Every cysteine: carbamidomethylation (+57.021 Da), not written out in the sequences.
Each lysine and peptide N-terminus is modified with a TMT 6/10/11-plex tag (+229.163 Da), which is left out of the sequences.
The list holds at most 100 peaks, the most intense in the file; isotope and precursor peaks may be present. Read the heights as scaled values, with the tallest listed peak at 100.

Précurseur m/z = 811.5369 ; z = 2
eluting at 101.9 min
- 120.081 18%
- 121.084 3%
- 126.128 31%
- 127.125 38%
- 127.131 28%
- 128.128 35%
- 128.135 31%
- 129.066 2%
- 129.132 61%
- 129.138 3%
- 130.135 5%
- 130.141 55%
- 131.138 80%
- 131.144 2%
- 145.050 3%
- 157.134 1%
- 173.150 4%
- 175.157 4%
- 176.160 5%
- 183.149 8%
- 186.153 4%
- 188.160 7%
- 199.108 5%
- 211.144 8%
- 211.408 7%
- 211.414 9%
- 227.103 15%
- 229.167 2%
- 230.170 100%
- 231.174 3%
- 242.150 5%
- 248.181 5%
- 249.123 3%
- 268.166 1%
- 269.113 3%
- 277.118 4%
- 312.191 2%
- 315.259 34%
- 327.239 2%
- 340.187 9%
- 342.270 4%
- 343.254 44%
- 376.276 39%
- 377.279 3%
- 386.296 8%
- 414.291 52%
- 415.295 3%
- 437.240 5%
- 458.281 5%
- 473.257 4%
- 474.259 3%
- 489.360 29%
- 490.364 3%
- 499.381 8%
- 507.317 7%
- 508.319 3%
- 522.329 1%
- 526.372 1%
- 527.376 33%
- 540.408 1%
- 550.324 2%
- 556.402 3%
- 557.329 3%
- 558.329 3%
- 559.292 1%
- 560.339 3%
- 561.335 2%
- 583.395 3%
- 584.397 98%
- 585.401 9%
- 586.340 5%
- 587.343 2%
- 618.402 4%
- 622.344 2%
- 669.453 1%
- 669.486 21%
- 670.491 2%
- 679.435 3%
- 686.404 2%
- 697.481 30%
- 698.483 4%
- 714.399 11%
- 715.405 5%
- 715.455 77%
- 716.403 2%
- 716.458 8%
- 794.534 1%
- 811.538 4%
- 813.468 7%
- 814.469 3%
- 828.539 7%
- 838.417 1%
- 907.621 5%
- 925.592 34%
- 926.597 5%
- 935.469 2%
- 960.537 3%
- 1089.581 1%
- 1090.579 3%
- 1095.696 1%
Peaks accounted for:
m/z 376.276: y1 +K
m/z 489.360: y2 +I
m/z 618.402: y3 +E
m/z 715.455: y4 +P
m/z 828.539: y5 +L
m/z 925.592: y6 +P
m/z 1095.696: y8 +GI
m/z 343.254: b1 +I
m/z 414.291: b2 +A
m/z 527.376: b3 +L
m/z 584.397: b4 +G
m/z 697.481: b5 +I
m/z 794.534: b6 +P
m/z 907.621: b7 +L
m/z 315.259: a1
m/z 386.296: a2
m/z 499.381: a3
m/z 556.402: a4
m/z 669.486: a5
m/z 811.538: parent^2+
m/z 183.149: internal IP-CO
m/z 199.108: internal PE-CO
m/z 211.144: internal IP
m/z 227.103: internal PE
m/z 242.150: internal ALG
m/z 268.166: internal GIP
m/z 340.187: internal LPE
m/z 437.240: internal PLPE
m/z 550.324: internal PLPEI
m/z 230.170: intact tag
m/z 126.128: tag reporter
m/z 127.125: tag reporter
m/z 127.131: tag reporter
m/z 128.128: tag reporter
m/z 128.135: tag reporter
m/z 129.132: tag reporter
m/z 129.138: tag reporter
m/z 130.135: tag reporter
m/z 130.141: tag reporter
m/z 131.138: tag reporter
m/z 131.144: tag reporter
m/z 231.174: intact tag M+1
m/z 377.279: y1 M+1
m/z 415.295: b2 M+1
m/z 490.364: y2 M+1
m/z 585.401: b4 M+1
m/z 670.491: a5 M+1
m/z 698.483: b5 M+1
m/z 716.458: y4 M+1
m/z 926.597: y6 M+1
ID: IALGIPLPEIK
Confidence: 99%
Molecular formula: C72[13C]8H138N14[15N]2O18; Species: Mus musculus; Observed mass: 1621.059 Da; Order taken from the database: none

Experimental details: The sample material stems from Mus musculus. The sample: material: liver. Protease for the digest: trypsin. Instrument = Q Exactive HF.